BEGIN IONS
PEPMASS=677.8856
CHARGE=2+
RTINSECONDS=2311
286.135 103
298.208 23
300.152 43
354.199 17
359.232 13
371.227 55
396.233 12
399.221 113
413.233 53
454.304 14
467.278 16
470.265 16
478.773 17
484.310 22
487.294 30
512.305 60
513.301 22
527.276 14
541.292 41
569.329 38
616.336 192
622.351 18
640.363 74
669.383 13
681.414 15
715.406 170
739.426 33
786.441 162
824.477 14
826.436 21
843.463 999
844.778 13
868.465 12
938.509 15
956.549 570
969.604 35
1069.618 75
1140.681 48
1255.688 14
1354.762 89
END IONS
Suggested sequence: VDALLGAVEQALR - 99%
Modifications: none
Theoretical neutral mass: 1353.7616 Da
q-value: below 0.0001
Precursor neutral mass: 1353.757 Da
Order taken from the database: A11-R13
Peak identities: y3 (359.23); y4 (487.29); y5 (616.34); y6 (715.41); y7 (786.44); y8 (843.46); y9 (956.55); y9 2+ (478.77); y10 (1069.62); y11 (1140.68); y12 (1255.69); b3 (286.14); b4 (399.22); b5 (512.31); b6 (569.33); b7 (640.36); b8 (739.43); b9 (868.47); y4-NH3 (470.27); y8-NH3 (826.44); y8-H2O 2+ (413.23); b7-H2O (622.35); a4 (371.23); a5 (484.31); parent (1354.76); int(ALL) (298.21); int(DAL) (300.15)

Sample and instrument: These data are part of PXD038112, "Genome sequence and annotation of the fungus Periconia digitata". Species of origin: Periconia digitata. Proteomic data were generated to support genome annotation of the fungus Periconia digitata, grown in several liquid media. Mycelium proteins were extracted sequentially with different buffers and analysed by LC-MS/MS. Experimental condition: strain: Y3 (CNCM I-4278); material: mycelium. The proteins underwent trypsin digestion. Spectrometer: timsTOF Pro.